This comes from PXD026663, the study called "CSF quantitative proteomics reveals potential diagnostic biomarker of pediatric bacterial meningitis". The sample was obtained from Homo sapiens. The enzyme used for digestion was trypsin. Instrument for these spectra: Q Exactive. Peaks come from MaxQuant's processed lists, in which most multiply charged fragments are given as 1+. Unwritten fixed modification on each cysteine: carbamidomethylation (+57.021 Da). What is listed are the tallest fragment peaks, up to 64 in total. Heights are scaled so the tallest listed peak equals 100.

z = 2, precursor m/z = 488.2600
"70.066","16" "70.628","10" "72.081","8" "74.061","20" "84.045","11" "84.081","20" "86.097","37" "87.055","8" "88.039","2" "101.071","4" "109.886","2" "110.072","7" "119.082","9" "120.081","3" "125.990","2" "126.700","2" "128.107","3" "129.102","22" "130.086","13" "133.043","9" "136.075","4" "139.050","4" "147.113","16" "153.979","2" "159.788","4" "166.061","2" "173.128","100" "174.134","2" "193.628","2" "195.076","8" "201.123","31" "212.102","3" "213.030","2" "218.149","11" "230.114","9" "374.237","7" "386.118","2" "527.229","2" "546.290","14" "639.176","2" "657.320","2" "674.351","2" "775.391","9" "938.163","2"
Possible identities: {"SLTQGDGVAK": "99%"}
Mods: none
Elemental formula: C40H70N12O16
Calculated monoisotopic mass: 974.5033 Da
Precursor error: +2.2 ppm
Backbone bonds with an ion: 6 of 9
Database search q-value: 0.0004
Taxon: Homo sapiens
Peptide ends: one end was not made by the enzyme
Labelled peaks: Imm-V (72.081) | Imm-T (74.061) | Imm-Q-NH3 (84.045) | Imm-K-NH3 (84.081) | Imm-L/I (86.097) | Imm-D (88.039) | Imm-Q (101.071) | y1-H2O (129.102) | y1-NH3 (130.086) | y1 (147.113) | a2 (173.128) | a2 M+1 (174.134) | b2 (201.123) | int. TQ-H2O (212.102) | y2 (218.149) | int. TQ (230.114) | y4 (374.237) | y6 (546.290) | y7-NH3 (657.320) | y7 (674.351) | y8 (775.391)